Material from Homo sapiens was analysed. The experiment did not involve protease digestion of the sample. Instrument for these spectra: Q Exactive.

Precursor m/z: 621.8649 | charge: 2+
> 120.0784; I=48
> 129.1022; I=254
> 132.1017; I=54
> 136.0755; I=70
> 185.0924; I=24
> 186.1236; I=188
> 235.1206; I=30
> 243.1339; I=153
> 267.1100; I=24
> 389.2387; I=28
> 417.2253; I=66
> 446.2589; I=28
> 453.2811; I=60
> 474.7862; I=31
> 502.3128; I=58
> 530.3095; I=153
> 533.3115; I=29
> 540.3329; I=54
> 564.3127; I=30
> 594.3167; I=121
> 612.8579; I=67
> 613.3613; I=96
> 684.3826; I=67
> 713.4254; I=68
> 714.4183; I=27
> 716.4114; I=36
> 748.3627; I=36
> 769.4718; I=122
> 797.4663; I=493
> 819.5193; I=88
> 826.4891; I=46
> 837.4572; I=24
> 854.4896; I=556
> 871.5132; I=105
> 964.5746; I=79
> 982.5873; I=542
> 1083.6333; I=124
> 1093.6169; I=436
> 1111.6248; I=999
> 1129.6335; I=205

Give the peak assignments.
y1 +L at 132.1017, y3 +KE at 389.2387, y4 +G at 446.2589, y7 +PGL at 713.4254, y10++ +PRI at 540.3329, b3 +YPR at 417.2253, b4 +I at 530.3095, b6 +PG at 684.3826, b7 +L at 797.4663, b8 +G at 854.4896, b9 +K at 982.5873, b10 +E at 1111.6248, y2-H2O at 243.1339, b8-NH3 at 837.4572, b9-H2O at 964.5746, b10-H2O at 1093.6169, a4 at 502.3128, a7 at 769.4718, a8 at 826.4891, a10 at 1083.6333, precursor-H2O++ at 612.8579, int GK at 186.1236, int PGLGK at 453.2811, immonium Y at 136.0755, precursor-H2O++ M+1 at 613.3613

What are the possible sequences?
* YPRIPGLGKEL (confidence 0.99)

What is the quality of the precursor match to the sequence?
Compared with the calculated m/z (621.8639), the error amounts to +1.6 ppm.